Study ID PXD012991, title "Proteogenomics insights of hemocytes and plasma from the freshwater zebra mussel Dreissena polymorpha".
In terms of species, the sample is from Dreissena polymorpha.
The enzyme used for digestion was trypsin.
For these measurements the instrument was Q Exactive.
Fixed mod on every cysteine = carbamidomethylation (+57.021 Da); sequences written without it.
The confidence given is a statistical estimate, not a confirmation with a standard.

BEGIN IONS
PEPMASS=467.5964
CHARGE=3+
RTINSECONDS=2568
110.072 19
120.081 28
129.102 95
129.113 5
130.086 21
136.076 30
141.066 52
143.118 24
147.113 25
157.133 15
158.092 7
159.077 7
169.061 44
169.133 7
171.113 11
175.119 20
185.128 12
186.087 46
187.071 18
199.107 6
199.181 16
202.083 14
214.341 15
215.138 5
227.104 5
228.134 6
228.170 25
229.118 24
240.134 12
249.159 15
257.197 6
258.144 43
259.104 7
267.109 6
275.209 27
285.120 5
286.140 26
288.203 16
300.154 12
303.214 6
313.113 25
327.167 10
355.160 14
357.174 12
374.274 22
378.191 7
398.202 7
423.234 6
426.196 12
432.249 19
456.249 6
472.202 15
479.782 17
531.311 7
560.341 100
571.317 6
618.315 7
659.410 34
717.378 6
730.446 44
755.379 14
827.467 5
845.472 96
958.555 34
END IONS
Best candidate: ANSGLIDAVGEVKK (0.99)
Chemical formula: C60H105N17O21 | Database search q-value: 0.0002 | Organism: Dreissena polymorpha | Observed mass: 1399.767 Da | Stretches of unproven order: A1-N2, S3-L5, G10-E11
Identified fragments:
| m/z | ion |
|---|---|
| 147.11 | y1 |
| 275.21 | y2 |
| 374.27 | y3 |
| 560.34 | y5 |
| 659.41 | y6 |
| 730.45 | y7 |
| 845.47 | y8 |
| 958.56 | y9 |
| 479.78 | y9^2 |
| 186.09 | b2 |
| 129.10 | y1-H2O |
| 130.09 | y1-NH3 |
| 257.20 | y2-H2O |
| 827.47 | y8-H2O |
| 169.06 | b2-NH3 |
| 313.11 | b4-NH3 |
| 426.20 | b5-NH3 |
| 158.09 | a2 |
| 143.12 | int(GL-CO) |
| 159.08 | int(DA-CO) |
| 171.11 | int(GL) |
| 187.07 | int(DA) |
| 202.08 | int(NS) |
| 228.13 | int(AVG) |
| 228.17 | int(VK) |
| 229.12 | int(ID) |
| 240.13 | int(SGL-H2O) |
| 258.14 | int(SGL) |
| 259.10 | int(NSG) |
| 286.14 | int(DAV) |
| 300.15 | int(IDA) |
| 357.17 | int(AVGE) |